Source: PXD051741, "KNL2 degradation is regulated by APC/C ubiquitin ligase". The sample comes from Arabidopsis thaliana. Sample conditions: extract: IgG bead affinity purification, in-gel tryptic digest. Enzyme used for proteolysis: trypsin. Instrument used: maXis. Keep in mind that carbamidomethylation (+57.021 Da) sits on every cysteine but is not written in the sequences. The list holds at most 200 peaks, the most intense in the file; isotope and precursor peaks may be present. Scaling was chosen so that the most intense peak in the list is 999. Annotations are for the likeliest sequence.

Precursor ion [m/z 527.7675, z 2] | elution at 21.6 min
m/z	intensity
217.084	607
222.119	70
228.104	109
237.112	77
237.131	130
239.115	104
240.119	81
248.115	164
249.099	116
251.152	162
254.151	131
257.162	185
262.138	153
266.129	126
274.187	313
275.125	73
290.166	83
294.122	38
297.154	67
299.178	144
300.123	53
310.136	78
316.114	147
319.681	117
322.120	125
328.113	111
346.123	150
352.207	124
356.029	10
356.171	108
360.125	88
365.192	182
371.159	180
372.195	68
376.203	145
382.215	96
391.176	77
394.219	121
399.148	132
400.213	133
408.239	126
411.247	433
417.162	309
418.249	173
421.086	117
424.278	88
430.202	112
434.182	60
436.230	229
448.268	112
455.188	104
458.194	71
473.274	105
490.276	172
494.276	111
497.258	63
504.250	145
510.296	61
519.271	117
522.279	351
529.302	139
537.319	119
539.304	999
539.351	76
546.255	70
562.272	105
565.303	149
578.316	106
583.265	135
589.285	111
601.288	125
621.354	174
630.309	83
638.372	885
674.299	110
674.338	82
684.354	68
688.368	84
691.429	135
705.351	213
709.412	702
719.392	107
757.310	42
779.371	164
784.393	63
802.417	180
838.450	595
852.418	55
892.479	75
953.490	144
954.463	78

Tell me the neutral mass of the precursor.
With 1.00728 as the proton mass, (m/z − 1.00728) × 2 = 1053.520 Da.

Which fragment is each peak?
217.084 b2; 257.162 y2-17; 274.187 y2; 316.114 DEA internal; 328.113 b3-18; 346.123 b3; 365.192 VQH internal; 391.176 b7^2+; 394.219 y3-17; 399.148 b4-18; 411.247 y3; 417.162 b4; 436.230 AVQH internal; 522.279 y4-17; 539.304 y4; 621.354 y5-17; 638.372 y5; 709.412 y6; 838.450 y7; 953.490 y8

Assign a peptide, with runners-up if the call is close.
  TDEAVQHVR [confident]

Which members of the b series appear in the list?
b2, b3, b4 and b7.

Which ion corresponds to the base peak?
At m/z 539.304: y4, corresponding to the last 4 residues (QHVR), charge 1+.

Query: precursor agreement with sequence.
Compared with the calculated m/z (527.7674), the error amounts to +0.1 ppm.

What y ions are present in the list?
y2, y3, y4, y5, y6, y7 and y8.